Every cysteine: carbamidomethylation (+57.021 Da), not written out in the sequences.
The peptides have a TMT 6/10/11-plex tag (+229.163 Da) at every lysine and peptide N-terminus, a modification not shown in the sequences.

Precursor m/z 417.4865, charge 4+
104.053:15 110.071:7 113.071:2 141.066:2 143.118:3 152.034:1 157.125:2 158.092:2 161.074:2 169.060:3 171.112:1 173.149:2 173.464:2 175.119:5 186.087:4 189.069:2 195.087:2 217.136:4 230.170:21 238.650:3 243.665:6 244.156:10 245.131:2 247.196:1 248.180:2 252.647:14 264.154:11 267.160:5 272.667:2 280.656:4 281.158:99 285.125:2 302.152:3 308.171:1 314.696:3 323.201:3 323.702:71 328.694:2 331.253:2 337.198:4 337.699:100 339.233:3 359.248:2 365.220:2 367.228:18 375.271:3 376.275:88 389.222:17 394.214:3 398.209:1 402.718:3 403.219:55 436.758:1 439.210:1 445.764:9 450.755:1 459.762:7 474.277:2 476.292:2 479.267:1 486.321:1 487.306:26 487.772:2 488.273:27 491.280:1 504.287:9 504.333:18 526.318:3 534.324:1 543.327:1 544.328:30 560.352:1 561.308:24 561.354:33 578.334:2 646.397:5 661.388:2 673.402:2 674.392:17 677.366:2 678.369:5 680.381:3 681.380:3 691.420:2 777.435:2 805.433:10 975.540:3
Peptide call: HHGIMIGMGQK, 0.99
Modifications: only the fixed ones
Elemental formula: C67[13C]8H125N19[15N]2O17S2
Calculated monoisotopic mass: 1665.9213 Da
Explained intensity: 77%
Backbone bonds with an ion: 10 of 10
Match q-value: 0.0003
Protein match: Actin (CTHT_0062070, G0SE15)
Protein's organism: Chaetomium thermophilum
Neutral mass: 1665.917 Da
Peaks accounted for: imm(M) = 104.053, imm(H) = 110.071, int(GI-CO) = 143.118, int(GQ-CO) = 158.092, int(GM-CO) = 161.074, int(GI) = 171.112, int(GQ) = 186.087, int(GM) = 189.069, int(HG) = 195.087, int(IM-CO) = 217.136, cleaved tag = 230.170, y2-NH3 2+ = 244.156, int(IM) = 245.131, b2 2+ = 252.647, y3-NH3 2+ = 272.667, b3 2+ = 281.158, int(GIM) = 302.152, int(HGI) = 308.171, b4-H2O 2+ = 328.694, b4 2+ = 337.699, a1 = 339.233, y1-NH3 = 359.248, b1 = 367.228, y1 = 376.275, b5-H2O 2+ = 394.214, b5 2+ = 403.219, int(HGIM) = 439.210, b6-H2O 2+ = 450.755, b6 2+ = 459.762, a2 = 476.292, b7-H2O 2+ = 479.267, y2-H2O = 486.321, y2-NH3 = 487.306, b7 2+ = 488.273, b2 = 504.287, y2 = 504.333, y3-NH3 = 544.328, b3 = 561.308, y3 = 561.354, a4 = 646.397, b4 = 674.392, a5 = 777.435, b5 = 805.433, b7 = 975.540

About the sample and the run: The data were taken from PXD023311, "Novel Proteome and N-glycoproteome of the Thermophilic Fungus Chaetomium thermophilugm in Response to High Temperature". Sample species: Thermochaetoides thermophila. Sample details: strain: CGMCC 3.17990; material: mycelium; medium: CCM medium; time: 3 days growth; temperature: 30, 50 and 55 °C mixed in one TMT set; fraction: 6. Digested with trypsin. Acquisition details: instrument Q Exactive Plus, fragmentation HCD.